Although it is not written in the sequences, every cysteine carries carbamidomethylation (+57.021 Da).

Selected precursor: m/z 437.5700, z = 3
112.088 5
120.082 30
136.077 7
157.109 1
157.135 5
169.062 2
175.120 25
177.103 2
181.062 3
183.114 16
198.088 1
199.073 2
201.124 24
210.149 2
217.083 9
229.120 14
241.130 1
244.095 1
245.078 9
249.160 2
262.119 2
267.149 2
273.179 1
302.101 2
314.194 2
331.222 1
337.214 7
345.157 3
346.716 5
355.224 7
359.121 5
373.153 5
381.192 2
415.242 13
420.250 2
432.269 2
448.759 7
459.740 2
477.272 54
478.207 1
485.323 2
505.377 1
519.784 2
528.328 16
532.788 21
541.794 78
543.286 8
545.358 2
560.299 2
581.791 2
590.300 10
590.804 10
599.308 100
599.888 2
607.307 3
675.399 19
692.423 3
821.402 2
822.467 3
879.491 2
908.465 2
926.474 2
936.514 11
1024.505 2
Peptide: LDEGGFFLTRR
Chance of being right: 0.99
Mods: none
Calculated mass: 1309.6779 Da
Mass error: +7.8 ppm
Protein: Tyrosine-protein kinase FRK (FRK, P42685)
Residues whose order the peaks leave open: none
Peak identities: 599.31 = y10^2, 541.79 = y9^2, 477.27 = y8^2, 120.08 = imm. F, 175.12 = y1, 201.12 = a2, 532.79 = y9-H2O^2, 675.40 = y5-NH3, 528.33 = y4-NH3, 229.12 = b2, 415.24 = y3-NH3, 936.51 = y8-NH3, 590.80 = y10-H2O^2 M+1, 590.30 = y10-H2O^2, 245.08 = DE internal, 217.08 = DE-CO internal, 448.76 = y7^2, 346.72 = y5^2, 359.12 = DEGG internal, 112.09 = imm. R-NH3, 822.47 = y6-NH3, 692.42 = y5, 420.25 = y6^2, 545.36 = y4, 879.49 = y7-NH3, 302.10 = DEG internal, 262.12 = GGF internal, 314.19 = y2-NH3, 432.27 = y3, 331.22 = y2, 244.10 = EGG internal, 273.18 = y4^2, 157.11 = y1-H2O

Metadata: The biological material was derived from Homo sapiens. The proteins had been digested by trypsin. Peptide fragmentation: HCD.